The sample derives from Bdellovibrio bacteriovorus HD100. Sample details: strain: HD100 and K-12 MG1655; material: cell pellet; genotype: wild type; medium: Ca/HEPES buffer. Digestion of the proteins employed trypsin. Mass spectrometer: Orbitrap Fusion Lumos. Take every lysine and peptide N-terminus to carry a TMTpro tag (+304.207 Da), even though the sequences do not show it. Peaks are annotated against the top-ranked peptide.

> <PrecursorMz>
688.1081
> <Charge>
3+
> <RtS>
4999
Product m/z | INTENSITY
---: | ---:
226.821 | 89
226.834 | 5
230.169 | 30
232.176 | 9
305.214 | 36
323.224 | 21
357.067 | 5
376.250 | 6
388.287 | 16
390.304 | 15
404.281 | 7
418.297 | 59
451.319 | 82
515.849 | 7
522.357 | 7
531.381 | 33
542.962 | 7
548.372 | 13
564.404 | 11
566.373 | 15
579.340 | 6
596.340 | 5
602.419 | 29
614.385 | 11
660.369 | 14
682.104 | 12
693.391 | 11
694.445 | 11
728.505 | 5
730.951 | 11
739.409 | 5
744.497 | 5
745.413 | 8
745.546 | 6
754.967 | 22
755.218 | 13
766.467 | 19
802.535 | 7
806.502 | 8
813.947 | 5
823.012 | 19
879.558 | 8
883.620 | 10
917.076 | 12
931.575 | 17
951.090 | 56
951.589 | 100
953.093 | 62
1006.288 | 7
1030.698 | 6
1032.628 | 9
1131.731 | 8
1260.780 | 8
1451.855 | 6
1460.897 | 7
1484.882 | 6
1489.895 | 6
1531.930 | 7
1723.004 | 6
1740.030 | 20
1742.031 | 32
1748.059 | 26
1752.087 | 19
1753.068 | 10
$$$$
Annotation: 305.214 (whole tag), 390.304 (a1+), 418.297 (b1+), 451.319 (y1+), 515.849 (y3++), 531.381 (b2+), 566.373 (y4++), 602.419 (b3+), 682.104 (precursor-H2O+++), 730.951 (y7++), 766.467 (y8++), 802.535 (b5+), 806.502 (b9++), 823.012 (y9++), 883.620 (y2+), 931.575 (b6+), 1030.698 (y3+), 1032.628 (b7+), 1131.731 (y4+), 1260.780 (y5+), 1460.897 (y7+), 1531.930 (y8+)
Best hit: LIASLETFKK, very high
Calculated monoisotopic mass: 2061.3019 Da | Intensity explained: 37% | Bond coverage: 8 of 9 | Source protein: Aminotransferase class V domain-containing protein (Bd3055, Q6MIU3) | Species: Bdellovibrio bacteriovorus | Precursor neutral mass: 2061.302 Da | Residues the ladder does not order: S4-L5